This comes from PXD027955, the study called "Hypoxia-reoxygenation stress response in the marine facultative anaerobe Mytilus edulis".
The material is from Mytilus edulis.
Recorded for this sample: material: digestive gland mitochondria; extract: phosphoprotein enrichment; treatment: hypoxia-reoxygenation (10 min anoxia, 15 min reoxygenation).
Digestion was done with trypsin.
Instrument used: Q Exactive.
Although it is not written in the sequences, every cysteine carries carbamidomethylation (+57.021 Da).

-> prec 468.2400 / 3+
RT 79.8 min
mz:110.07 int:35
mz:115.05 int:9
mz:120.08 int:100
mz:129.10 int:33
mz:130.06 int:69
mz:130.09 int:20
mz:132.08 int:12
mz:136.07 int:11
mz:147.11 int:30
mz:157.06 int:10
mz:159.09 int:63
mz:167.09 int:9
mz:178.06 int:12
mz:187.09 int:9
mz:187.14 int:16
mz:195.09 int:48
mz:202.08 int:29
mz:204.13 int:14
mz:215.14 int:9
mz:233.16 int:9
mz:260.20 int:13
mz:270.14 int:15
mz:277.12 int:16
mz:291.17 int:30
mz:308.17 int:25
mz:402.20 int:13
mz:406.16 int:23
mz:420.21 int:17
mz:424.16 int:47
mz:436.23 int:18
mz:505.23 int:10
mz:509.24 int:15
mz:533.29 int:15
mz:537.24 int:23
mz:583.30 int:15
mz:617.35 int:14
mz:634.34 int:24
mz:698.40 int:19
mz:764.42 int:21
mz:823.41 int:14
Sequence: GHIQFWTLESGK
Certainty: 99%
Modifications: none
Elemental formula: C65H95N17O18
Monoisotopic mass: 1401.7041 Da
Error: -4.2 ppm
Bond coverage: 10 of 11
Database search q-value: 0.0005
Protein's organism: Mytilus edulis
Observed mass: 1401.698 Da
Residues whose order the peaks leave open: G1-H2
Annotated peaks:
mz:110.07 int:35 imm H
mz:115.05 int:9 ?
mz:120.08 int:100 imm F
mz:129.10 int:33 y1-H2O
mz:130.06 int:69 ?
mz:130.09 int:20 y1-NH3
mz:132.08 int:12 ?
mz:136.07 int:11 ?
mz:147.11 int:30 y1
mz:157.06 int:10 ?
mz:159.09 int:63 imm W
mz:167.09 int:9 a2
mz:178.06 int:12 ?
mz:187.09 int:9 ?
mz:187.14 int:16 internal TL-CO
mz:195.09 int:48 b2
mz:202.08 int:29 ?
mz:204.13 int:14 y2
mz:215.14 int:9 internal TL
mz:233.16 int:9 ?
mz:260.20 int:13 ?
mz:270.14 int:15 ?
mz:277.12 int:16 ?
mz:291.17 int:30 y3
mz:308.17 int:25 b3
mz:402.20 int:13 y4-H2O
mz:406.16 int:23 ?
mz:420.21 int:17 y4
mz:424.16 int:47 ?
mz:436.23 int:18 b4
mz:505.23 int:10 ?
mz:509.24 int:15 ?
mz:533.29 int:15 y5
mz:537.24 int:23 ?
mz:583.30 int:15 b5
mz:617.35 int:14 ?
mz:634.34 int:24 y6
mz:698.40 int:19 ?
mz:764.42 int:21 ?
mz:823.41 int:14 ?